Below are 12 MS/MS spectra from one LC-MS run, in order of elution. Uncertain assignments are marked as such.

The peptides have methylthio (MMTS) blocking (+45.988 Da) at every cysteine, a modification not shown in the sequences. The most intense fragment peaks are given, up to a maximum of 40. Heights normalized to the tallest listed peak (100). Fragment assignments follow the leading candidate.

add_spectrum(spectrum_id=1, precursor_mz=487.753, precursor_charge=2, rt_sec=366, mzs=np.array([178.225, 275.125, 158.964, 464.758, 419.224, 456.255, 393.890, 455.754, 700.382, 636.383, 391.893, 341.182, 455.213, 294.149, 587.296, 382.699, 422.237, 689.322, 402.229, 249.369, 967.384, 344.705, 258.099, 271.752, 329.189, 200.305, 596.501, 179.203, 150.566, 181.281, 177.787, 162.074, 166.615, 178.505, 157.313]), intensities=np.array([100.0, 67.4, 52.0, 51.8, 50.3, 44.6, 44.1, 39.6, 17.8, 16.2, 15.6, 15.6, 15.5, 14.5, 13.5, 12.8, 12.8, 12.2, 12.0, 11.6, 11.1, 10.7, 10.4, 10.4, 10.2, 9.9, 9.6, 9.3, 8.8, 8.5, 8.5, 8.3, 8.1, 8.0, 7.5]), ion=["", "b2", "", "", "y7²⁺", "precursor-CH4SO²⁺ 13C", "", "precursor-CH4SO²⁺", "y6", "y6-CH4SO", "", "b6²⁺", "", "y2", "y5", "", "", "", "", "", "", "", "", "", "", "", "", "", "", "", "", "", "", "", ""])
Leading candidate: HHLVGHM(ox)K (0.75)

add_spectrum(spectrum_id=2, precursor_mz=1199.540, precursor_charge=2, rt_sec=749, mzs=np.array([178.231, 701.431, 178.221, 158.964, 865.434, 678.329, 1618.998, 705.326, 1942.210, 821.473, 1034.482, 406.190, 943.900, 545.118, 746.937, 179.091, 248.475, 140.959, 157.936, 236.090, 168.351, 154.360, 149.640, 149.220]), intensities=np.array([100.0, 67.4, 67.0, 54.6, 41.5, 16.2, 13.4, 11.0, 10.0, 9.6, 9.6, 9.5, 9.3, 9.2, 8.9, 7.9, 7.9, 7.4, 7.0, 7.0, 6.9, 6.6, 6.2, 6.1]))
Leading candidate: no reliable match

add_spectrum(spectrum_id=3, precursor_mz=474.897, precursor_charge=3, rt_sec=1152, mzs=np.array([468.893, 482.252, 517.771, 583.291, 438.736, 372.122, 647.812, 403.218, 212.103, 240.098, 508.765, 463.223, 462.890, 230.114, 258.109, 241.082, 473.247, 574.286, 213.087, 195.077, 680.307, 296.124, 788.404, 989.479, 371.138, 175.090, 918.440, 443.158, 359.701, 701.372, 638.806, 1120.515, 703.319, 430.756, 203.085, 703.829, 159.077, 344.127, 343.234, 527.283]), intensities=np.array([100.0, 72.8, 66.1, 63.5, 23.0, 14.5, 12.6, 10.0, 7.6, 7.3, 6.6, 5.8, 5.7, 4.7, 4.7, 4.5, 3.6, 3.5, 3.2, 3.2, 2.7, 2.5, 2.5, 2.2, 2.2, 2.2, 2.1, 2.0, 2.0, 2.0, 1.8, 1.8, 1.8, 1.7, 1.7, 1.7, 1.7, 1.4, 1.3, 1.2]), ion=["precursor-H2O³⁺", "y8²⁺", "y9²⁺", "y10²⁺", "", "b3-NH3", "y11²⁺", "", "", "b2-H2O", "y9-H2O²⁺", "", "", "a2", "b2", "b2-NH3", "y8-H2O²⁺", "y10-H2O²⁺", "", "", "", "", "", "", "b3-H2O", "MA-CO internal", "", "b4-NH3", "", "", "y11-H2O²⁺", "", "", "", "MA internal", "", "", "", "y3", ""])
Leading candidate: QEMALTCEKPVK (0.90)
From protein: Multimerin-1 (Mmrn1, B2RPV6)

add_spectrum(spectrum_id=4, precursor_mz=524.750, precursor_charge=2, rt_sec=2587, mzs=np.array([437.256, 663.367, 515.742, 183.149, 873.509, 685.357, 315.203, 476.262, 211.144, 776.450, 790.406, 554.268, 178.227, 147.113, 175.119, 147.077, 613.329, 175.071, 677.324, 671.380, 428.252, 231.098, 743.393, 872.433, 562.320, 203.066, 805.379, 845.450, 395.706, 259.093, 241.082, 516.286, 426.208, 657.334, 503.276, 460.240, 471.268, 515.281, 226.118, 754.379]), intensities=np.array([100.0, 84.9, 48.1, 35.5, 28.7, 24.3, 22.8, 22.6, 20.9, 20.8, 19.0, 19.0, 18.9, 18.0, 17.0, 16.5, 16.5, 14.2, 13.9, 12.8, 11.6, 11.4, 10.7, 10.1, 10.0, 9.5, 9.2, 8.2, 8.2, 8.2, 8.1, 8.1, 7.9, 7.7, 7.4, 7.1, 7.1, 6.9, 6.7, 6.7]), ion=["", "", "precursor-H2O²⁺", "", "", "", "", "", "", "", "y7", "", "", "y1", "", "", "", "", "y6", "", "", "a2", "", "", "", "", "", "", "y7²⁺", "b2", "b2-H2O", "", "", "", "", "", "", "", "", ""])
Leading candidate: EELCRPAGK (0.60)
Further peaks fit a co-eluting peptide: SSPITVQTSK [z=2] - 175.071 (b2); 562.320 (y5); 663.367 (y6); 776.450 (y7); 873.509 (y8)

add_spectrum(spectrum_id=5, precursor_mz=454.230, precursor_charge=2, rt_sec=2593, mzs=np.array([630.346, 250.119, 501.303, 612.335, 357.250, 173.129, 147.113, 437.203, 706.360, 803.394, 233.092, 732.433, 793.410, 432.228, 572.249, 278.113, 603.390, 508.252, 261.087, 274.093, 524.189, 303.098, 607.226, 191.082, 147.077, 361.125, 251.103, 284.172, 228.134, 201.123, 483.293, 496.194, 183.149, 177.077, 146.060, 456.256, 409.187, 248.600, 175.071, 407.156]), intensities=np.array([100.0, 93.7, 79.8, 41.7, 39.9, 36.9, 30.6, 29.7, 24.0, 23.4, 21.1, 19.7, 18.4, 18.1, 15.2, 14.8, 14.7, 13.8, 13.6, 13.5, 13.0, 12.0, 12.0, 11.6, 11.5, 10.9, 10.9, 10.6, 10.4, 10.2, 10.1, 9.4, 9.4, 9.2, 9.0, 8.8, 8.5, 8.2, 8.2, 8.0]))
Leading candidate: no confident match

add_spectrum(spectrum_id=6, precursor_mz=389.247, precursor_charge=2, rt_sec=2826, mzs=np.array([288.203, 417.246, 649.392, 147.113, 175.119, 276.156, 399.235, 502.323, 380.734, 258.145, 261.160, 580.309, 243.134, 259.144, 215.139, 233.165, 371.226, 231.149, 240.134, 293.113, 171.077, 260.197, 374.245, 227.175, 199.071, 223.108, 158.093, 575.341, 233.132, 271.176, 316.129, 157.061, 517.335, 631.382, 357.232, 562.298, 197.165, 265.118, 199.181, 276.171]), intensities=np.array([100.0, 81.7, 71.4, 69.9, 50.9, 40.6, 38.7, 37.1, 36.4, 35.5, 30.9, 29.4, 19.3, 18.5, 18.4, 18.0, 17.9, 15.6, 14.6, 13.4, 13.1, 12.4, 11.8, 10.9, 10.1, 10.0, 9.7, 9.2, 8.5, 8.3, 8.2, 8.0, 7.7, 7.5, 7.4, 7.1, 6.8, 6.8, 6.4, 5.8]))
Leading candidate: no confident match

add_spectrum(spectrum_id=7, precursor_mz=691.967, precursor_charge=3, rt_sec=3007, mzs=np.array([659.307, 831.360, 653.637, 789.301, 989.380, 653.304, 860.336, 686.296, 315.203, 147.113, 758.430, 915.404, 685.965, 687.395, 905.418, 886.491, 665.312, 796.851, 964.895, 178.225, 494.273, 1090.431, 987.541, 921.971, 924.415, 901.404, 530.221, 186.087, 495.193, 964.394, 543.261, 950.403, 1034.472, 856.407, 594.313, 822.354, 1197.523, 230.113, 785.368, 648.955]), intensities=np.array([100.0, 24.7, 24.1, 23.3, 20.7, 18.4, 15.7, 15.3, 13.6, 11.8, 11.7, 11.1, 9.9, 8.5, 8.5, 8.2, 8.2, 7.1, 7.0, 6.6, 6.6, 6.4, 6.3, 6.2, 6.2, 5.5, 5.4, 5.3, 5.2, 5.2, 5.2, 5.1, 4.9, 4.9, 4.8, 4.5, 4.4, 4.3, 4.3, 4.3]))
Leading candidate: none found

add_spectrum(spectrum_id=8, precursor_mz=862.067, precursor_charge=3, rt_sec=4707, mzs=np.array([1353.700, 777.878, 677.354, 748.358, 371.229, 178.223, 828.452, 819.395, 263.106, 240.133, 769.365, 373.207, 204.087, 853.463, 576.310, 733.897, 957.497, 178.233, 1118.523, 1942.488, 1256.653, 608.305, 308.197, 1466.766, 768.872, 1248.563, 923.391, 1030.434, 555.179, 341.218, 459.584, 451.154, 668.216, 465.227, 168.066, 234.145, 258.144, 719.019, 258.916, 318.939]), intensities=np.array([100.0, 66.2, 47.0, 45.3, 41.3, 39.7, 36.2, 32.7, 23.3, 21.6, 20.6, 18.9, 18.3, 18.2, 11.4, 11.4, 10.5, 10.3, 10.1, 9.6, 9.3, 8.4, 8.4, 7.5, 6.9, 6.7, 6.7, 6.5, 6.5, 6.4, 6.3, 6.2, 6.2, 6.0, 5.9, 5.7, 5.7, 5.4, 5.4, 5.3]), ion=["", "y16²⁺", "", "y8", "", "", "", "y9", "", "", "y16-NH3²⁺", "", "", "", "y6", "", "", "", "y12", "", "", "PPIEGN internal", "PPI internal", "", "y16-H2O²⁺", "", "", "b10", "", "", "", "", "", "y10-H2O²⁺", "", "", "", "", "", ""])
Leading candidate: SEGQLNGETNPPIEGNQAGDTAASAR (0.60)
Further peaks fit a co-eluting peptide: EKLPGELEPVQAAQSK [z=2] - 234.145 (y2); 258.144 (b2); 371.229 (b3); 828.452 (y8); 957.497 (y9); 1256.653 (y12); 1353.700 (y13)

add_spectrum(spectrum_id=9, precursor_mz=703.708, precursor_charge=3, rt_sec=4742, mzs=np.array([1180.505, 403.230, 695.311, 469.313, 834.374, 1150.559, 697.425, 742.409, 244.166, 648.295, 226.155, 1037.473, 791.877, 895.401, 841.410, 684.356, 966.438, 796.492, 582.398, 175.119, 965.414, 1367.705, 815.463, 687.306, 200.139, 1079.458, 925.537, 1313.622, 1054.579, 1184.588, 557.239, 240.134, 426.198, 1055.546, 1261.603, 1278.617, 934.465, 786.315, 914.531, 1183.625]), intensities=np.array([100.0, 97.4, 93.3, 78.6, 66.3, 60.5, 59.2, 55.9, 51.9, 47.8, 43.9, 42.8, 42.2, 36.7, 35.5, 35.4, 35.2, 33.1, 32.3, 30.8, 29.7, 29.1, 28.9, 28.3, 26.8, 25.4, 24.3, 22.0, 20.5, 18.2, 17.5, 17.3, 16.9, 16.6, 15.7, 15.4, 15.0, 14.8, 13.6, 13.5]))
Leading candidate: no reliable match
Some peaks fit a peptide that may have been co-isolated: QVTNMWSEQER [z=2] - 175.119 (y1); 648.295 (y5); 834.374 (y6); 965.414 (y7); 1079.458 (y8); 1180.505 (y9)

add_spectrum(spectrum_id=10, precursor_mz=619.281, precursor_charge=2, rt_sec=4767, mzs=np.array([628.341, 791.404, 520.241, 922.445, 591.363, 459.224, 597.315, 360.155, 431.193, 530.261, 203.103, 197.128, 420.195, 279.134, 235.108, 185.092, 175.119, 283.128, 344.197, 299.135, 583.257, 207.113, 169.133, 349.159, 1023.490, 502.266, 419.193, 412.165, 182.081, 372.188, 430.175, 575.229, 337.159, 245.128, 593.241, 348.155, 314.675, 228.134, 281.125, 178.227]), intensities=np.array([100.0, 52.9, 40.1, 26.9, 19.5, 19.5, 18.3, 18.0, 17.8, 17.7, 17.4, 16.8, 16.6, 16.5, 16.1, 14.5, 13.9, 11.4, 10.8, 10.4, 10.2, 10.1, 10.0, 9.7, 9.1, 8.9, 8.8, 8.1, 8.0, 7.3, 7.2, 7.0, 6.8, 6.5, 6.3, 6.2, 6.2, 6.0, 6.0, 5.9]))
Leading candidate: unknown

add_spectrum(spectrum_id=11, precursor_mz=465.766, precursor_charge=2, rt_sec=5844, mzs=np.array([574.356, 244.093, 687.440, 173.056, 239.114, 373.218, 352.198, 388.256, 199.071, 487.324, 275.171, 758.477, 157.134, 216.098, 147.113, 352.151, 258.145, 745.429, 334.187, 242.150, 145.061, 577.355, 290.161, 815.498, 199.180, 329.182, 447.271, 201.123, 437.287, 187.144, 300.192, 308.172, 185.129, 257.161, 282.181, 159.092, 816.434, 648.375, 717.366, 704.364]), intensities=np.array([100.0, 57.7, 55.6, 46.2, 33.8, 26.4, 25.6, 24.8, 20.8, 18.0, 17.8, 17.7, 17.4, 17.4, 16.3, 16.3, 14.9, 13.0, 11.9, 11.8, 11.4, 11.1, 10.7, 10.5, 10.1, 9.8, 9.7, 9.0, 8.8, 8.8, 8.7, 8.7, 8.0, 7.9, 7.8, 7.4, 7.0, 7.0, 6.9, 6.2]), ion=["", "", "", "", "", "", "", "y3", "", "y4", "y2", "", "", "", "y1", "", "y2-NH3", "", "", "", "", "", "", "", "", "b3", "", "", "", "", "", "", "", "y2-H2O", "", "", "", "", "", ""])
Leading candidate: AKEDVLQK (0.80)

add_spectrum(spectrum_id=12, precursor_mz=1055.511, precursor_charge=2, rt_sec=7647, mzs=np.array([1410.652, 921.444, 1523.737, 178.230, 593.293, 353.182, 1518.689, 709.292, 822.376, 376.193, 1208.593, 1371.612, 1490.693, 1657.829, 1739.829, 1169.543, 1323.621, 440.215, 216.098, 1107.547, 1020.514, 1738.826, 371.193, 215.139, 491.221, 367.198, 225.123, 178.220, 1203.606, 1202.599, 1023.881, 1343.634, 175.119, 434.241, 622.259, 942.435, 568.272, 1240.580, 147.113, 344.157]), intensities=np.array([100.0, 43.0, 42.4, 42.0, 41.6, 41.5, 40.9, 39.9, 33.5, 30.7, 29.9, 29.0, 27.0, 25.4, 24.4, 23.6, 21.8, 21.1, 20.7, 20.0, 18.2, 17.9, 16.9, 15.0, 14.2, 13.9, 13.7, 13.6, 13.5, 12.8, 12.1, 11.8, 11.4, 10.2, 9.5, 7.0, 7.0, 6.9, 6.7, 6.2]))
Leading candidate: no peptide assigned
Some peaks fit a peptide that may have been co-isolated: ELQSQISDTSVVLSMDNSR [z=2] - 175.119 (y1); 371.193 (b3); 376.193 (y3); 491.221 (y4); 622.259 (y5); 709.292 (y6); 822.376 (y7); 921.444 (y8); 1020.514 (y9); 1107.547 (y10); 1208.593 (y11); 1323.621 (y12); 1410.652 (y13); 1523.737 (y14); 1738.826 (y16)

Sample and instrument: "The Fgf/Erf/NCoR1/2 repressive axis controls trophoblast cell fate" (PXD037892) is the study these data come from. Source organism: Mus musculus. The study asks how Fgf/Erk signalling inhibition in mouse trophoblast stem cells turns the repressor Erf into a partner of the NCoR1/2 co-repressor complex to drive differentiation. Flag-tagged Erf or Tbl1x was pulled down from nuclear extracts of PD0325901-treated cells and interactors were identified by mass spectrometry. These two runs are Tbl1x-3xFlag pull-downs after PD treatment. Sample details: strain: TSGFP trophoblast stem cell line; material: trophoblast stem cells; genotype: Tbl1x-3xFlag overexpression; treatment: PD0325901; dose: 3 µM; extract: anti-FLAG co-immunoprecipitation of nuclear extract, on-bead digest; method: Orbitrap Fusion Lumos. Digest: trypsin. Fragmentation technique: HCD.